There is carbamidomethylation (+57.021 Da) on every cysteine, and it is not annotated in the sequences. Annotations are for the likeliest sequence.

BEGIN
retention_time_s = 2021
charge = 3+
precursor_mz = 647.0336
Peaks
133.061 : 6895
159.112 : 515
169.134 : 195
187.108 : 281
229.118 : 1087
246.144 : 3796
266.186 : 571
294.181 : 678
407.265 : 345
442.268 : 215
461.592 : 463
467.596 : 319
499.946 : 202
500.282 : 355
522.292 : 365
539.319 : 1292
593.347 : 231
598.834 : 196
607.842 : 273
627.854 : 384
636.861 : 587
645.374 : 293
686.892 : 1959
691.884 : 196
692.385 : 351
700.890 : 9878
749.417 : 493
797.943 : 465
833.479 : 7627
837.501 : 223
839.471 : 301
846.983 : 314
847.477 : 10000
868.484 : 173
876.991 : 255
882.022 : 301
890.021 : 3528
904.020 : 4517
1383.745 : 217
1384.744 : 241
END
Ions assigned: 133.061 y1; 159.112 a2; 187.108 b2; 229.118 y2-NH3; 246.144 y2; 294.181 int(PPV); 407.265 int(PPVL); 442.268 y4; 522.292 y5-NH3; 539.319 y5; 593.347 b12 2+; 627.854 b13-H2O 2+; 636.861 b13 2+; 691.884 b14-H2O 2+; 700.890 b14 2+; 749.417 b15 2+; 797.943 b16 2+; 837.501 b8; 847.477 b17 2+; 868.484 y17-NH3 2+; 876.991 y17 2+; 904.020 b18 2+; 1383.745 b14-NH3; 1384.744 b14-NH3 iso1
Peptide: SVGAPRRIPPPGSQPPVLN - firm
Calculated monoisotopic mass: 1938.0799 Da
Bonds covered: 9 of 18
Observed mass: 1938.079 Da
Order not fixed by the main ion series: S1-V2, G3-I8, P9-G12

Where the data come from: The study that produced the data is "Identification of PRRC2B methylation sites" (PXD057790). The biological source of the sample is Homo sapiens. Sample conditions: strain: HEK 293T; extract: chymotrypsin digest. Enzyme: chymotrypsin. Recorded with HCD fragmentation (instrument: Q Exactive).